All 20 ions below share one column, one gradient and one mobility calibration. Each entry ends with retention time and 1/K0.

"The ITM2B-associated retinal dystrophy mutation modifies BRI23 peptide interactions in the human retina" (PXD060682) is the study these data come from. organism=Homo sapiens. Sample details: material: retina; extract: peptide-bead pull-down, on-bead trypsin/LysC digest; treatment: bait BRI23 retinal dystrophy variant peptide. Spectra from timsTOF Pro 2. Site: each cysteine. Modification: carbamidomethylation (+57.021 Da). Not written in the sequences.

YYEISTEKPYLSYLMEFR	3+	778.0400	41.4	1.050
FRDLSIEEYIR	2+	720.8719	32.2	1.055
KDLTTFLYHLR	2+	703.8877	32.2	1.017
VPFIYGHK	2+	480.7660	17.5	0.846
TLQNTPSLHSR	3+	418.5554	9.6	0.756
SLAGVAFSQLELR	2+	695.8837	37.6	1.004
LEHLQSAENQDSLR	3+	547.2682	11.9	0.812
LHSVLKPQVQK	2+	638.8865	8.9	0.988
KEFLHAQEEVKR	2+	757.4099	8.4	1.024
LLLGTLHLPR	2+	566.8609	33.5	0.973
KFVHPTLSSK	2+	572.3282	9.4	0.915
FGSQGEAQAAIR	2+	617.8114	12.8	0.915
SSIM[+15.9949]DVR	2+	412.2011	14.7	0.761
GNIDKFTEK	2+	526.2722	9.8	0.864
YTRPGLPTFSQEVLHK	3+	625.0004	26.8	0.948
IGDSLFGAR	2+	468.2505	23.3	0.819
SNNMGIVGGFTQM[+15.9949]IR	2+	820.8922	37.8	1.051
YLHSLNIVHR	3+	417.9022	16.1	0.784
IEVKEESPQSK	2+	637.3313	7.4	0.935
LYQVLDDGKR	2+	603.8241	14.8	0.933